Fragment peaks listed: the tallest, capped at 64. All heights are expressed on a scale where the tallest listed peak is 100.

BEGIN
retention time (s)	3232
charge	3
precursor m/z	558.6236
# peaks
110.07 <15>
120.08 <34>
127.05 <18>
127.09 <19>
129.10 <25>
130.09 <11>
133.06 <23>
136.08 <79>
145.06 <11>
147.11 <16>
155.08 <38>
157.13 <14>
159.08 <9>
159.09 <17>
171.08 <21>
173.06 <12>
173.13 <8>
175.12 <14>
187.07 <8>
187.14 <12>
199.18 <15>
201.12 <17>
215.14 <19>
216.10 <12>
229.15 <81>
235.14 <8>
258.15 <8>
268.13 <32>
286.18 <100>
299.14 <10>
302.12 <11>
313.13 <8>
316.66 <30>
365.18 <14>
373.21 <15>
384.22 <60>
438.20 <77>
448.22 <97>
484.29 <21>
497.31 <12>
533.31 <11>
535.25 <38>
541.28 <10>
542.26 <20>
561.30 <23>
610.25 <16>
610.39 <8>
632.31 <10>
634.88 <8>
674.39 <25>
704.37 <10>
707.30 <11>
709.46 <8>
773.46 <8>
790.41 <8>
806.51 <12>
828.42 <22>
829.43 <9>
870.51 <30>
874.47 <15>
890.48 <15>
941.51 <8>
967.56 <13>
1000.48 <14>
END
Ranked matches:
1. GDP[Oxidation]GPP[Oxidation]GPPPVILP[Oxidation]GMK 55%
2. GDP[Oxidation]GPP[Oxidation]GPPPVILPGM[Oxidation]K 10%
The site of the modification is ambiguous.
Measured neutral mass: 1672.849 Da
Assigned peaks (first sequence):
129.10 y1-H2O
130.09 y1-NH3
145.06 a2
147.11 y1
173.06 b2
268.13 P[Oxidation]GP internal
302.12 P[Oxidation]GM internal
365.18 PP[Oxidation]GP internal
438.20 P[Oxidation]GPP[Oxidation]G internal
448.22 y4
484.29 y9(2+)
535.25 P[Oxidation]GPP[Oxidation]GP internal
561.30 y5
610.25 b7
674.39 y6
707.30 b8
773.46 y7
870.51 y8
967.56 y9
1000.48 b11

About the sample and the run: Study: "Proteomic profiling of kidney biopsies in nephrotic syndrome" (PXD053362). Sample organism: Homo sapiens. Sample details: material: laser-microdissected kidney biopsy tissue (FFPE); clinical group: idiopathic nephrotic syndrome. Enzyme: trypsin. Data were collected with HCD fragmentation on Orbitrap Exploris 480.